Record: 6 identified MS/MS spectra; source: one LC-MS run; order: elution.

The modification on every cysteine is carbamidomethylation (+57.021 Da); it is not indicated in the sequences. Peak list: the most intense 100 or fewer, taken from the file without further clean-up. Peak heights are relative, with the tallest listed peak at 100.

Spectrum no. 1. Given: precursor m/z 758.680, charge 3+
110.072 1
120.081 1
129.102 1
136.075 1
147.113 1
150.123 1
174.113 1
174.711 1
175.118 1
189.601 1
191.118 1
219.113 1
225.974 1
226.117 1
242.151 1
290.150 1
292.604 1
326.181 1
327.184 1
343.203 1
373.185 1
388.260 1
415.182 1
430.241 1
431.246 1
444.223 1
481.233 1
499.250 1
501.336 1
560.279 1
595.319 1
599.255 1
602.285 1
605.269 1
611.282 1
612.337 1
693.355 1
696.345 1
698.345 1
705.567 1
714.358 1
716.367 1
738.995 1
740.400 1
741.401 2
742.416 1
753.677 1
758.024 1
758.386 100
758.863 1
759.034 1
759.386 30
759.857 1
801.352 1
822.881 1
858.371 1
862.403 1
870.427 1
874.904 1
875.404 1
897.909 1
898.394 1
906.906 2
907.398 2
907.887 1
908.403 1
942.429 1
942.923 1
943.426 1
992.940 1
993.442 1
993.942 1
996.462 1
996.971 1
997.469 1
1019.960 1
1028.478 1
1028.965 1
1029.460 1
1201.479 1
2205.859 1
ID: AFATAPATVDKEDEGFM[+15.9949]ESNK
Confidence: 0.90
Alternatives: none close
Calculated monoisotopic mass: 2273.0158 Da | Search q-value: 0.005
Fragment ions: imm(F) (120.081), y1-H2O (129.102), y1 (147.113), a2 (191.118), b2 (219.113), b3 (290.150), b4-H2O (373.185), b5-H2O (444.223), int. PATVDK (612.337), y15++ (858.371), y16-CH4SO++ (874.904), y16-CH4SO++ isotope (875.404), y16-H2O++ (897.909), y16-NH3++ (898.394), y16++ (906.906), y17++ (942.429), y17++ isotope (942.923), y17++ 2nd isotope (943.426), y18++ (992.940), y18++ isotope (993.442), y18++ 2nd isotope (993.942), y19-CH4SO++ (996.462), y19-CH4SO++ isotope (996.971), y19-CH4SO++ 2nd isotope (997.469), y19-NH3++ (1019.960), y19++ (1028.478), y10 (1201.479)

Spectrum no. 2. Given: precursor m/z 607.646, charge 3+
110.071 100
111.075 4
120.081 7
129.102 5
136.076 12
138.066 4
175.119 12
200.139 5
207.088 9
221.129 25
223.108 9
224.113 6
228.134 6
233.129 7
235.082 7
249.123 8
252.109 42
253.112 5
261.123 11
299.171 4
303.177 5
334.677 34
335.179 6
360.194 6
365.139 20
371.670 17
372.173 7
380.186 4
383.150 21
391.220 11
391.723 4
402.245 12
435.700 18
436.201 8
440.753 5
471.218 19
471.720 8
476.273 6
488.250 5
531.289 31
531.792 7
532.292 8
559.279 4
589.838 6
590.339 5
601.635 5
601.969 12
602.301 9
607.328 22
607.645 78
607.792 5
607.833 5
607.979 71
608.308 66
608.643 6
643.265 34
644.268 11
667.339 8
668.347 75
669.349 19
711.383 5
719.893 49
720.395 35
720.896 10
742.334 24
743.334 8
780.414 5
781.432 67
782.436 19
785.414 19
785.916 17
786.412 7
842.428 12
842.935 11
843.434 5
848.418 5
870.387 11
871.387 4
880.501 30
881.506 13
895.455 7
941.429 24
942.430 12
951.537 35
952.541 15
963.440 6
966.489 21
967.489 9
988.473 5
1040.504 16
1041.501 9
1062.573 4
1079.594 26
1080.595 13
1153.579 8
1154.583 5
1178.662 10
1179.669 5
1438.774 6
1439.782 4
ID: HNMPYVQAVIHEVQR
Confidence: 0.99
Alternatives: none close
Calculated monoisotopic mass: 1819.9152 Da | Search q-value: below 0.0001
Fragment ions: imm(H) (110.071), imm(H) isotope (111.075), imm(Y) (136.076), y1 (175.119), int. VQ-CO (200.139), int. VQ (228.134), int. PY-CO (233.129), b2-NH3 (235.082), b2 (252.109), b2 isotope (253.112), int. PY (261.123), int. VQA (299.171), y2 (303.177), y5++ (334.677), y5++ isotope (335.179), int. PYV (360.194), b3-H2O (365.139), b6++ (371.670), b6++ isotope (372.173), b3 (383.150), y6++ (391.220), y6++ isotope (391.723), y3 (402.245), b7++ (435.700), b7++ isotope (436.201), y7++ (440.753), b8++ (471.218), b8++ isotope (471.720), y8++ (476.273), int. PYVQ (488.250), y4 (531.289), y4 isotope (532.292), y10++ (589.838), y10++ isotope (590.339), prec-NH3+++ (601.969), prec-NH3+++ isotope (602.301), prec+++ (607.645), prec+++ isotope (607.979), prec+++ 2nd isotope (608.308), prec+++ 3rd isotope (608.643), b5 (643.265), b5 isotope (644.268), y5 (668.347), y5 isotope (669.349), y12-NH3++ (711.383), y12++ (719.893), y12++ isotope (720.395), y12++ 2nd isotope (720.896), b6 (742.334), b6 isotope (743.334), y6 (781.432), y6 isotope (782.436), y13++ (785.414), y13++ isotope (785.916), y13++ 2nd isotope (786.412), y14++ (842.428), y14++ isotope (842.935), y14++ 2nd isotope (843.434), b7 (870.387), b7 isotope (871.387), y7 (880.501), y7 isotope (881.506), b8 (941.429), b8 isotope (942.430), y8 (951.537), y8 isotope (952.541), b9 (1040.504), b9 isotope (1041.501), y9-NH3 (1062.573), y9 (1079.594), y9 isotope (1080.595), b10 (1153.579), b10 isotope (1154.583), y10 (1178.662), y10 isotope (1179.669), y12 (1438.774), y12 isotope (1439.782)

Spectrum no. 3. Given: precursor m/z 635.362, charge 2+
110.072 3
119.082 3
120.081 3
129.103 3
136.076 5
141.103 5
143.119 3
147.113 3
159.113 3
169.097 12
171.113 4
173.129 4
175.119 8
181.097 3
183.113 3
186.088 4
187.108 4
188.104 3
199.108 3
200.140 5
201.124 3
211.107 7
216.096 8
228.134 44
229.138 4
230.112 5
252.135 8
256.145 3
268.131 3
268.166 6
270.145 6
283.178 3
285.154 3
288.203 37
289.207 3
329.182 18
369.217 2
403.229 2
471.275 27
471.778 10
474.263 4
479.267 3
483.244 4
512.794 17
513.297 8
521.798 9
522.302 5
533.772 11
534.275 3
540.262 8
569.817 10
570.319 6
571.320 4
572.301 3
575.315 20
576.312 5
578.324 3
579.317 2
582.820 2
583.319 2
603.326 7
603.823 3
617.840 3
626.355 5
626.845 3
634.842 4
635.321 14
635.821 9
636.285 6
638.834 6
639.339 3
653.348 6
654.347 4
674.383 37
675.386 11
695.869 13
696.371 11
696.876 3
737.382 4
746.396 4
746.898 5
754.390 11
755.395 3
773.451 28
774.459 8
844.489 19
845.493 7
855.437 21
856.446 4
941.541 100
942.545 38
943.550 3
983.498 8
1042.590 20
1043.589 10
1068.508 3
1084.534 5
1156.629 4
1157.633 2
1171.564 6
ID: INTPAVVTADLR
Confidence: 0.99
Alternatives: none close
Calculated monoisotopic mass: 1268.7089 Da | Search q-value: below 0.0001
Fragment ions: int. PA-CO (141.103), int. AV-CO (143.119), int. PA (169.097), int. AV (171.113), int. VT-CO (173.129), y1 (175.119), int. TP-H2O (181.097), int. VT-H2O (183.113), int. NT-CO (188.104), int. TP (199.108), a2 (200.140), int. VT (201.124), b2-NH3 (211.107), int. NT (216.096), b2 (228.134), b2 isotope (229.138), int. TPA-H2O (252.135), int. PAV (268.166), int. TPA (270.145), y2 (288.203), y2 isotope (289.207), b3 (329.182), y3 (403.229), y9++ (471.275), y9++ isotope (471.778), y4 (474.263), y10-H2O++ (512.794), y10-H2O++ isotope (513.297), y10++ (521.798), y10++ isotope (522.302), y11-H2O++ (569.817), y11-H2O++ isotope (570.319), y5 (575.315), b6-H2O (578.324), b6-NH3 (579.317), prec-H2O++ (626.355), prec-NH3++ (626.845), y6 (674.383), y6 isotope (675.386), y7 (773.451), y7 isotope (774.459), y8 (844.489), y8 isotope (845.493), y9 (941.541), y9 isotope (942.545), y9 2nd isotope (943.550), y10 (1042.590), y10 isotope (1043.589), y11 (1156.629), y11 isotope (1157.633)
Probable co-eluting peptide: VSTQTTLSMFR, 2+, precursor 635.83. Ions: b2 (187.108), y4 (540.262), y5 (653.348), y6 (754.390), y7 (855.437), y8 (983.498)

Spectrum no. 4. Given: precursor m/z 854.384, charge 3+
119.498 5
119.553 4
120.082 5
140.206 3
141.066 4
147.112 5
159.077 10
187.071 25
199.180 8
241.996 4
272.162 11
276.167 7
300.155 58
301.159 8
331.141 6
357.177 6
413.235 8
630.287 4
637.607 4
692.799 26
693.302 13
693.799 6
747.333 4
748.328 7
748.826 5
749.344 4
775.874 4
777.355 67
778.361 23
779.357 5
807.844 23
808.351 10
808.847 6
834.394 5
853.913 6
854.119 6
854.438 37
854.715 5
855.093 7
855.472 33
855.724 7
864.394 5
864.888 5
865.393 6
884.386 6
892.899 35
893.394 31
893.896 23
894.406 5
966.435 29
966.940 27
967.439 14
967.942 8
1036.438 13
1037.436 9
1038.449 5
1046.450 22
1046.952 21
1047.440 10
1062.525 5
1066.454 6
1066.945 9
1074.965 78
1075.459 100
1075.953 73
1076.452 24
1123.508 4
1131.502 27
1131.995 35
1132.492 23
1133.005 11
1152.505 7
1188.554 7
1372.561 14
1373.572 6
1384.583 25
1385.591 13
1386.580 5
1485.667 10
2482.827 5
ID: GEILGCFGLTEPNHGSDPSGMETR
Confidence: 0.99
Alternatives: none close
Calculated monoisotopic mass: 2560.1322 Da | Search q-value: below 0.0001
Fragment ions: imm(F) (120.082), a2 (159.077), b2 (187.071), a3 (272.162), y2 (276.167), b3 (300.155), b3 isotope (301.159), int. LGC (331.141), b4 (413.235), b6 (630.287), y13++ (692.799), y13++ isotope (693.302), y13++ 2nd isotope (693.799), y14-H2O++ (748.328), y14-H2O++ isotope (748.826), b7 (777.355), b7 isotope (778.361), b7 2nd isotope (779.357), y15++ (807.844), y15++ isotope (808.351), y15++ 2nd isotope (808.847), b8 (834.394), y16++ (864.394), y16++ isotope (864.888), y16++ 2nd isotope (865.393), b17-NH3++ (884.386), b17++ (892.899), b17++ isotope (893.394), b17++ 2nd isotope (893.896), y18++ (966.435), y18++ isotope (966.940), y18++ 2nd isotope (967.439), y18++ 3rd isotope (967.942), y10 (1036.438), y10 isotope (1037.436), y19++ (1046.450), y19++ isotope (1046.952), y20-NH3++ (1066.454), y20++ (1074.965), y20++ isotope (1075.459), y20++ 2nd isotope (1075.953), y20++ 3rd isotope (1076.452), y21++ (1131.502), y21++ isotope (1131.995), y21++ 2nd isotope (1132.492), y13 (1384.583), y13 isotope (1385.591)

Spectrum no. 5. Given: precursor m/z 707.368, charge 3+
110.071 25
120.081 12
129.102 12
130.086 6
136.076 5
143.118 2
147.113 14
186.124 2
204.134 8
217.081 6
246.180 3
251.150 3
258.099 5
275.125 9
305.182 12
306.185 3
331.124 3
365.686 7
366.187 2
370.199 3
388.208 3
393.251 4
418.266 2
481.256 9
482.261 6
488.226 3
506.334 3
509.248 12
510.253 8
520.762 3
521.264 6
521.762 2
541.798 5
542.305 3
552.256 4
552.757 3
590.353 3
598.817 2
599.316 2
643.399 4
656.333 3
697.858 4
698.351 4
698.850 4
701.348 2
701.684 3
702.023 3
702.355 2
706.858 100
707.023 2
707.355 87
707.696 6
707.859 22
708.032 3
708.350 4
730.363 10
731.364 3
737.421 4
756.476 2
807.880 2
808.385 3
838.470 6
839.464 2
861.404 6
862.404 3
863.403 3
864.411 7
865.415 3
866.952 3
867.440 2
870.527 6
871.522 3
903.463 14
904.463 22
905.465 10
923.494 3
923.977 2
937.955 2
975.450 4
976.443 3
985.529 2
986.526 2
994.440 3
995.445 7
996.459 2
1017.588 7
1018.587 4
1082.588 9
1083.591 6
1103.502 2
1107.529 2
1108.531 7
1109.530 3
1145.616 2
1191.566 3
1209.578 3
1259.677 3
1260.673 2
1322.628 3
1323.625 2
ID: HHILNDMNQFNLHLFVK
Confidence: 0.99
Alternatives: none close
Calculated monoisotopic mass: 2119.0785 Da | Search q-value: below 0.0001
Fragment ions: imm(H) (110.071), imm(F) (120.081), y1-H2O (129.102), y1-NH3 (130.086), y1 (147.113), y2 (246.180), b4++ (251.150), b2 (275.125), b6++ (365.686), b6++ isotope (366.187), b3-H2O (370.199), b3 (388.208), y3 (393.251), b8++ (488.226), y4 (506.334), b9++ (552.256), b9++ isotope (552.757), y5 (643.399), b6 (730.363), b6 isotope (731.364), y6 (756.476), b13++ (807.880), b13++ isotope (808.385), b7 (861.404), b7 isotope (862.404), y14++ (866.952), y7 (870.527), y15++ (923.494), b15++ (937.955), b8 (975.450), y8 (1017.588), y8 isotope (1018.587), b9 (1103.502), y10 (1259.677), y10 isotope (1260.673)

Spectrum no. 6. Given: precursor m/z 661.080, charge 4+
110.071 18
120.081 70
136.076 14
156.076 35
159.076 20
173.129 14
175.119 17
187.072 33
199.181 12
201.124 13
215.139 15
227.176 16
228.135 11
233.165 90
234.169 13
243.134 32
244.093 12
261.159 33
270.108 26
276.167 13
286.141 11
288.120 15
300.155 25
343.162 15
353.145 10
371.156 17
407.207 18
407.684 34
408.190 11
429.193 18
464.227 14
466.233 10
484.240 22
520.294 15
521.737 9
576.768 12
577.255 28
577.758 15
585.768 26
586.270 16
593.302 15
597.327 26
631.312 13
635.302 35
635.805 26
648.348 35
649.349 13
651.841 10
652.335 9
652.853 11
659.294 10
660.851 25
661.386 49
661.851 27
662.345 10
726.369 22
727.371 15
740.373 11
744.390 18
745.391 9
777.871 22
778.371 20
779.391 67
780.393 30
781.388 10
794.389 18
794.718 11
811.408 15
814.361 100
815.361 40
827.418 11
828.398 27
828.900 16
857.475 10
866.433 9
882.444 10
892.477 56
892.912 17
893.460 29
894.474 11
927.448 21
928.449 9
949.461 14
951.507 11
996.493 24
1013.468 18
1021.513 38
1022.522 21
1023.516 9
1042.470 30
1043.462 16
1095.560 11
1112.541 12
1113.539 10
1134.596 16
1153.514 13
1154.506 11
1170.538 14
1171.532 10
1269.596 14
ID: LFPGDTILETGEVVQDLPETHGHH
Confidence: 0.99
Alternatives: none close
Calculated monoisotopic mass: 2640.2820 Da | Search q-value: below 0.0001
Fragment ions: imm(H) (110.071), imm(F) (120.081), y1 (156.076), int. TG (159.076), int. GE (187.072), int. IL-CO (199.181), int. TI (215.139), int. IL (227.176), int. VQ (228.135), a2 (233.165), a2 isotope (234.169), int. LE (243.134), int. QD (244.093), b2 (261.159), int. PGD (270.108), int. GEV (286.141), int. ETG (288.120), int. VQD (343.162), int. PGDT (371.156), y7++ (407.684), y7++ isotope (408.190), y8++ (464.227), int. PGDTI (484.240), y9++ (521.737), y10-H2O++ (576.768), y10-NH3++ (577.255), y10-NH3++ isotope (577.758), y10++ (585.768), y10++ isotope (586.270), int. PGDTIL (597.327), b6 (631.312), y11++ (635.302), y11++ isotope (635.805), int. PETHGH (659.294), b7-H2O (726.369), b7-H2O isotope (727.371), b7 (744.390), b7 isotope (745.391), y14++ (777.871), y14++ isotope (778.371), y22+++ (794.389), y22+++ isotope (794.718), y7 (814.361), y7 isotope (815.361), y15++ (828.398), y15++ isotope (828.900), b8 (857.475), y16++ (892.912), y8 (927.448), y8 isotope (928.449), y17++ (949.461), y9 (1042.470), y10-NH3 (1153.514), y10 (1170.538), y10 isotope (1171.532), y11 (1269.596)

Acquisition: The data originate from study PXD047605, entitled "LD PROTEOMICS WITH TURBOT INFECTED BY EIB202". Sampled organism(s): Scophthalmus maximus. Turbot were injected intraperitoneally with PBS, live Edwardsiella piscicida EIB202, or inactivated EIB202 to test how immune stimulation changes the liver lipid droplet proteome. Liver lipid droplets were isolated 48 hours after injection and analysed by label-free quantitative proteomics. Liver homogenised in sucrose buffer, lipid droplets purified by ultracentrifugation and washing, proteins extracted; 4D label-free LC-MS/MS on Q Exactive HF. Recorded for this sample: material: liver lipid droplets; time: 48 hours post-injection; treatment: PBS injection (control). The proteins underwent trypsin digestion. The measurements used Q Exactive HF as the mass spectrometer and HCD for fragmentation.